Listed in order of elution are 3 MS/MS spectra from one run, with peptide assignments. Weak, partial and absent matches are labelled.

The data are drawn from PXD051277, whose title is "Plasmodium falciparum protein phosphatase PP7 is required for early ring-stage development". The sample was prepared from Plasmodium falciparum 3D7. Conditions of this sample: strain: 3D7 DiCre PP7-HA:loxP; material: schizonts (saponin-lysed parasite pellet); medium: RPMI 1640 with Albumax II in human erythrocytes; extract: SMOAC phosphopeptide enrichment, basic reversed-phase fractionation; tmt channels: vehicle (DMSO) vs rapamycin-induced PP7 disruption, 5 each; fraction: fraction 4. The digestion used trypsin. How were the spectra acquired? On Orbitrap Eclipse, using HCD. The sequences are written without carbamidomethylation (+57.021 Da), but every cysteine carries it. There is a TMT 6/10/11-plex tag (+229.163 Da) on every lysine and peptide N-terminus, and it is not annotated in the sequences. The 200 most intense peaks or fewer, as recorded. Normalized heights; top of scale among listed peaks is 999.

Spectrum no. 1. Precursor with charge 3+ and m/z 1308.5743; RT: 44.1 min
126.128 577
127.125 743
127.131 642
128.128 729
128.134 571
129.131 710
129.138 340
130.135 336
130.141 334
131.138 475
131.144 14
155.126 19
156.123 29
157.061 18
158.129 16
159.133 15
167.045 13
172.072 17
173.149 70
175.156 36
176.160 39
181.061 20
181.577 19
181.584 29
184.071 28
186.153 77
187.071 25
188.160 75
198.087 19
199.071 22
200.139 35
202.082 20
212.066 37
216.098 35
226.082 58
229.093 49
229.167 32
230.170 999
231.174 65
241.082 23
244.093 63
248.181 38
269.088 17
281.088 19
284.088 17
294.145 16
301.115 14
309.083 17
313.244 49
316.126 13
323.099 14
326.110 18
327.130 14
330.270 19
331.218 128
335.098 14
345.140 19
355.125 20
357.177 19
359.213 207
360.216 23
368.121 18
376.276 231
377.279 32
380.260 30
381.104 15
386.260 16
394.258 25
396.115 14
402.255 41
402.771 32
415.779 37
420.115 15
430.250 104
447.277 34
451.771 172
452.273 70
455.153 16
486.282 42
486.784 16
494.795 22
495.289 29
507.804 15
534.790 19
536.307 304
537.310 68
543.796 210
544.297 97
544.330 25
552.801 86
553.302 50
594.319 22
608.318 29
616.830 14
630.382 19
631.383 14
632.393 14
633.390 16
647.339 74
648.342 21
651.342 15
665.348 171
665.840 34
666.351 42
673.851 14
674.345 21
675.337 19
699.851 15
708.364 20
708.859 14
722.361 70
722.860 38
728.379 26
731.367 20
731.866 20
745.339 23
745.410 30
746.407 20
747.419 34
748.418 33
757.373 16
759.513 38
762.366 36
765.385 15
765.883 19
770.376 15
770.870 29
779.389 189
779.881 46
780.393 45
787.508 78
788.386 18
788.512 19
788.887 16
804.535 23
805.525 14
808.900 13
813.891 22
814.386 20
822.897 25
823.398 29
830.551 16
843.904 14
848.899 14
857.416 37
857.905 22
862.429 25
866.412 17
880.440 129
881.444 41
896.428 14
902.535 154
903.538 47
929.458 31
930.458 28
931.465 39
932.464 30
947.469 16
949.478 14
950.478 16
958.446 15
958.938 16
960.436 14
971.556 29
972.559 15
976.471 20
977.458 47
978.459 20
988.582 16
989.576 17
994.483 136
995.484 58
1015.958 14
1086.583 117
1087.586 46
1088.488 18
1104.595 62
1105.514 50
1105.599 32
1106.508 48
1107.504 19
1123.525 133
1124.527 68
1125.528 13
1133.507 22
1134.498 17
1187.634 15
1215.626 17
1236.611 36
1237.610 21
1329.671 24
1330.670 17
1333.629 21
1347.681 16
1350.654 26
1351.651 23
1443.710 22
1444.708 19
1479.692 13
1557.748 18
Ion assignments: y1 +K at 376.276 | y2 +C at 536.307 | y3 +E at 665.348 | y4 +N at 779.389 | y5 +T at 880.440 | y6 +N at 994.483 | y7 +E at 1123.525 | y8 +I at 1236.611 | y9 +N at 1350.654 | y10 +E at 1479.692 | b1 +E at 359.213 | b2 +A at 430.250 | b3 +K at 787.508 | b3++ at 394.258 | b4 +D at 902.535 | b4++ at 451.771 | b5 +S at 989.576 | b5++ at 495.289 | b6 +D at 1104.595 | b6++ at 552.801 | b8 +EN at 1347.681 | b8++ at 674.345 | b9++ +N at 731.367 | b10++ +N at 788.386 | y3-H2O at 647.339 | y4-NH3 at 762.366 | y5-H2O at 862.429 | y6-H2O at 976.471 | y6-NH3 at 977.458 | y7-H2O at 1105.514 | y9-NH3 at 1333.629 | b5-H2O at 971.556 | b5-H2O++ at 486.282 | b6-H2O at 1086.583 | b6-H2O++ at 543.796 | b7-H2O at 1215.626 | b7-H2O++ at 608.318 | b8-H2O at 1329.671 | b9-H2O at 1443.710 | b9-H2O++ at 722.361 | b10-H2O at 1557.748 | b10-NH3++ at 779.881 | b11-H3PO4++ at 822.897 | b12-H3PO4++ at 866.412 | a1 at 331.218 | a2 at 402.255 | a3 at 759.513 | int NG at 172.072 | int SN-H2O at 184.071 | int GE at 187.071 | int NT-H2O at 198.087 | int SN at 202.082 | int NT at 216.098 | int EN-H2O at 226.082 | int NN at 229.093 | int EN at 244.093 | int NGE at 301.115 | int SNN at 316.126 | int ENT-H2O at 327.130 | int ENT at 345.140 | int ENI at 357.177 | int AKD at 544.330 | tag ion at 230.170 | reporter at 126.128 | reporter at 127.125 | reporter at 127.131 | reporter at 128.128 | reporter at 128.134 | reporter at 129.131 | reporter at 129.138 | reporter at 130.135 | reporter at 130.141 | reporter at 131.138 | reporter at 131.144 | tag ion iso1 at 231.174 | b1 iso1 at 360.216 | y1 iso1 at 377.279 | b4++ iso1 at 452.273 | b5-H2O++ iso1 at 486.784 | y2 iso1 at 537.310 | b6-H2O++ iso1 at 544.297 | b6++ iso1 at 553.302 | y3-H2O iso1 at 648.342 | y3 iso1 at 666.351 | b9-H2O++ iso1 at 722.860 | b9++ iso1 at 731.866 | y4 iso1 at 780.393 | b3 iso1 at 788.512 | b10++ iso1 at 788.887 | b11-H3PO4++ iso1 at 823.398 | y5 iso1 at 881.444 | b4 iso1 at 903.538 | b5-H2O iso1 at 972.559 | y6-NH3 iso1 at 978.459 | y6 iso1 at 995.484 | b6-H2O iso1 at 1087.586 | b6 iso1 at 1105.599 | y7-H2O iso1 at 1106.508 | y7-H2O iso2 at 1107.504 | y7 iso1 at 1124.527 | y7 iso2 at 1125.528 | y8 iso1 at 1237.610 | b8-H2O iso1 at 1330.670 | y9 iso1 at 1351.651 | b9-H2O iso1 at 1444.708
First choice: EAKDSDENNNS(ph)SSNNNGEENIENTNECK 70%; or EAKDS(ph)DENNNSSSNNNGEENIENTNECK 15%; or EAKDSDENNNSS(ph)SNNNGEENIENTNECK 10%; or EAKDSDENNNSSS(ph)NNNGEENIENTNECK 10%
The site of the modification is ambiguous.
From protein: Kelch domain-containing protein, putative (PF3D7_1468100, Q8IKF6)

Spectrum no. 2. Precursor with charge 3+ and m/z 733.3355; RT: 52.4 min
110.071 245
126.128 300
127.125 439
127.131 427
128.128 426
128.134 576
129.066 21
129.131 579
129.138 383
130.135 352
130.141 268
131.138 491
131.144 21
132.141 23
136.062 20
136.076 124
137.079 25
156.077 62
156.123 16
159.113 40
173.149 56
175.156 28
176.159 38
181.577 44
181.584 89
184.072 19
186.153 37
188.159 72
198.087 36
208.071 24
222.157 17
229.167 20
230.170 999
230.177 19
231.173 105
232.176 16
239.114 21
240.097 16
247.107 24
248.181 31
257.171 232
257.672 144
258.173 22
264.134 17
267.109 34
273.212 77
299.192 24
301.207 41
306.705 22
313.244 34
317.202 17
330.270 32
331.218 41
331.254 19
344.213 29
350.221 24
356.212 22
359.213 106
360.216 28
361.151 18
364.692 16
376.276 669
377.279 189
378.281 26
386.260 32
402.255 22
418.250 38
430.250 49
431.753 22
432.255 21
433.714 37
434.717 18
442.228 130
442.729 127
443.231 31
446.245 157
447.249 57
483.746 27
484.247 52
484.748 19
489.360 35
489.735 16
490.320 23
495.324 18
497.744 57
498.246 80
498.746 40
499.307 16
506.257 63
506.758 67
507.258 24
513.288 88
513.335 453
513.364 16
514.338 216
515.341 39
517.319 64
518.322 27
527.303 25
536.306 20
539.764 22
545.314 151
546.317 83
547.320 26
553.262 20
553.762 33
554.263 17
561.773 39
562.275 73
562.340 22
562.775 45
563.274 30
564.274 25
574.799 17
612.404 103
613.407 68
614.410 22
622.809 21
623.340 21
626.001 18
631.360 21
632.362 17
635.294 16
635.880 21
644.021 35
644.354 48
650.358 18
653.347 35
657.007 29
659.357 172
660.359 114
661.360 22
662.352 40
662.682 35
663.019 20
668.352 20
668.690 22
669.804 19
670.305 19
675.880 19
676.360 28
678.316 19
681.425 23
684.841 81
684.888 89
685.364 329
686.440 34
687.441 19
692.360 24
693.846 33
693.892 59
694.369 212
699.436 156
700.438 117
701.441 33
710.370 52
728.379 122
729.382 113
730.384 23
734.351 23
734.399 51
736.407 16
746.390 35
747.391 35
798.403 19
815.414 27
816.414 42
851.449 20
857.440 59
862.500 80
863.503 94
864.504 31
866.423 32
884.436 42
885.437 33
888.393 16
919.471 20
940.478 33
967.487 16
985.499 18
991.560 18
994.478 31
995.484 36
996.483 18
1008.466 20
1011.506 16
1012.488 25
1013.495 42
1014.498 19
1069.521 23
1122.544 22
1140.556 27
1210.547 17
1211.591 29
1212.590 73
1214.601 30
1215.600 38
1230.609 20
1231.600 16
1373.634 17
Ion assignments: y1 +K at 376.276 | y2 +H at 513.335 | y2++ at 257.171 | y3 +V at 612.404 | y3++ at 306.705 | y4 +S at 699.436 | y4++ at 350.221 | y5 +Y at 862.500 | y5++ at 431.753 | b1 +E at 359.213 | b2 +S at 446.245 | b3 +V at 545.314 | b4 +N at 659.357 | b5 +S at 746.390 | y2-H2O at 495.324 | y4-H2O at 681.425 | b3-H2O at 527.303 | b5-H2O at 728.379 | b6-H3PO4 at 815.414 | a1 at 331.218 | a2 at 418.250 | a3 at 517.319 | a4 at 631.360 | imm. H at 110.071 | imm. Y at 136.076 | tag ion at 230.170 | reporter at 126.128 | reporter at 127.125 | reporter at 127.131 | reporter at 128.128 | reporter at 128.134 | reporter at 129.131 | reporter at 129.138 | reporter at 130.135 | reporter at 130.141 | reporter at 131.138 | reporter at 131.144 | reporter iso1 at 132.141 | imm. Y iso1 at 137.079 | tag ion iso1 at 231.173 | tag ion iso2 at 232.176 | y2++ iso1 at 257.672 | y2++ iso2 at 258.173 | b1 iso1 at 360.216 | y1 iso1 at 377.279 | y1 iso2 at 378.281 | y5++ iso1 at 432.255 | b2 iso1 at 447.249 | y2 iso1 at 514.338 | y2 iso2 at 515.341 | a3 iso1 at 518.322 | b3 iso1 at 546.317 | b3 iso2 at 547.320 | y3 iso1 at 613.407 | y3 iso2 at 614.410 | a4 iso1 at 632.362 | b4 iso1 at 660.359 | b4 iso2 at 661.360 | y4 iso1 at 700.438 | y4 iso2 at 701.441 | b5-H2O iso1 at 729.382 | b5-H2O iso2 at 730.384
First choice: ESVNSS(ph)S(ph)QQYSVHK 90%; or ESVNS(ph)SS(ph)QQYSVHK 10%
The site of the modification is ambiguous.
From protein: Glideosome-associated protein 40, putative (PF3D7_0515700, Q8I3V1)

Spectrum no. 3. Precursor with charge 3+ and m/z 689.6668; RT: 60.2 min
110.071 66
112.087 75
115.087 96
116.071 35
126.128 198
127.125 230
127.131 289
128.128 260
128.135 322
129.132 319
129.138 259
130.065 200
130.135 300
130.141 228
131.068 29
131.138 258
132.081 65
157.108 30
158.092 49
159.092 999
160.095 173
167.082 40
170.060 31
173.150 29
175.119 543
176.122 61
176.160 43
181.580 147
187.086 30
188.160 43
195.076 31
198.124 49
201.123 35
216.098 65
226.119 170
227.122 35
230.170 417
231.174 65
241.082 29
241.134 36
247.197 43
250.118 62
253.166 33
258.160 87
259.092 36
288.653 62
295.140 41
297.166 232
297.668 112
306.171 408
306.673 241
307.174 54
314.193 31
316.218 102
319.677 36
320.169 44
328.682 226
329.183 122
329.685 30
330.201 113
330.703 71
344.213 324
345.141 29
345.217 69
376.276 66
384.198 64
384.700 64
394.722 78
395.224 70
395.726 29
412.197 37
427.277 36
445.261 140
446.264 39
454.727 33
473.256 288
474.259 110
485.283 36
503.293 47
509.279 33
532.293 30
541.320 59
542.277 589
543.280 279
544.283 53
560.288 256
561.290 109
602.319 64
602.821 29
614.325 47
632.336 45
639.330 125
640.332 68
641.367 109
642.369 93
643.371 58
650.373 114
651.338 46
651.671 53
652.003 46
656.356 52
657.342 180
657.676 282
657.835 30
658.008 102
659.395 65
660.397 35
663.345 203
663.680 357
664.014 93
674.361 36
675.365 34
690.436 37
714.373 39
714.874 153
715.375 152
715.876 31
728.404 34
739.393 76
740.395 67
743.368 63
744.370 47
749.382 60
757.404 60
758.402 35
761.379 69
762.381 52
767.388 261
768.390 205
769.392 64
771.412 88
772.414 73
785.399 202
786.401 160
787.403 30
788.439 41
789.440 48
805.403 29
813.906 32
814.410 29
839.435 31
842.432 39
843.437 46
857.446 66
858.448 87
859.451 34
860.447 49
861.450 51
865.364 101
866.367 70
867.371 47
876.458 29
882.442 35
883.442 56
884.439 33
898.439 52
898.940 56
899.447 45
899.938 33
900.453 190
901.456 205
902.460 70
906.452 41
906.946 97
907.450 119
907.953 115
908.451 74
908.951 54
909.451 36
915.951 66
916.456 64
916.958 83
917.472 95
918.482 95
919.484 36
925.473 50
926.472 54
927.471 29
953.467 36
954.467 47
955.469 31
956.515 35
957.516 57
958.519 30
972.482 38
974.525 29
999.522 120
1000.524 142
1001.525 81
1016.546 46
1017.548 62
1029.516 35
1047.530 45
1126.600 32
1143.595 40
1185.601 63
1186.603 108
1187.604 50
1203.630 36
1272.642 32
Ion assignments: y1 +R at 175.119 | y5 at 659.395 | y5++ at 330.201 | y6 +E at 788.439 | y6++ at 394.722 | y7 +E at 917.472 | y8 +V at 1016.546 | y11++ +PQW at 714.373 | b1 +N at 344.213 | b2 +E at 473.256 | b5 +S(ph)PQ at 865.364 | y1-H2O at 157.108 | y1-NH3 at 158.092 | y2-NH3 at 314.193 | y3-NH3 at 427.277 | y4-NH3 at 541.320 | y6-NH3 at 771.412 | y7-NH3 at 900.453 | y8-NH3 at 999.522 | y9-NH3 at 1185.601 | b3-H3PO4 at 542.277 | b4-H3PO4 at 639.330 | b5-H3PO4 at 767.388 | b6-H3PO4 at 953.467 | a1 at 316.218 | a2 at 445.261 | int PQ-CO at 198.124 | int TN at 216.098 | int PQ at 226.119 | int EE-H2O at 241.082 | int EE at 259.092 | int TNI at 329.183 | int ETN at 345.141 | int PQW at 412.197 | int TNIR at 485.283 | imm. R-NH3 at 112.087 | imm. W at 159.092 | tag ion at 230.170 | reporter at 126.128 | reporter at 127.125 | reporter at 127.131 | reporter at 128.128 | reporter at 128.135 | reporter at 129.132 | reporter at 129.138 | reporter at 130.135 | reporter at 130.141 | reporter at 131.138 | imm. W iso1 at 160.095 | y1 iso1 at 176.122 | int PQ iso1 at 227.122 | tag ion iso1 at 231.174 | y5++ iso1 at 330.703 | b1 iso1 at 345.217 | y6++ iso1 at 395.224 | y6++ iso2 at 395.726 | a2 iso1 at 446.264 | b2 iso1 at 474.259 | b3-H3PO4 iso1 at 543.280 | b3-H3PO4 iso2 at 544.283 | b4-H3PO4 iso1 at 640.332 | y5 iso1 at 660.397 | b5-H3PO4 iso1 at 768.390 | b5-H3PO4 iso2 at 769.392 | y6-NH3 iso1 at 772.414 | b5 iso1 at 866.367 | b5 iso2 at 867.371 | y7-NH3 iso1 at 901.456 | y7-NH3 iso2 at 902.460 | y7 iso1 at 918.482 | y7 iso2 at 919.484 | y8-NH3 iso1 at 1000.524 | y8-NH3 iso2 at 1001.525
First choice: NES(ph)PQWVEETNIRR 99%
From protein: Heterochromatin protein 1 (PF3D7_1220900, Q8I5K4)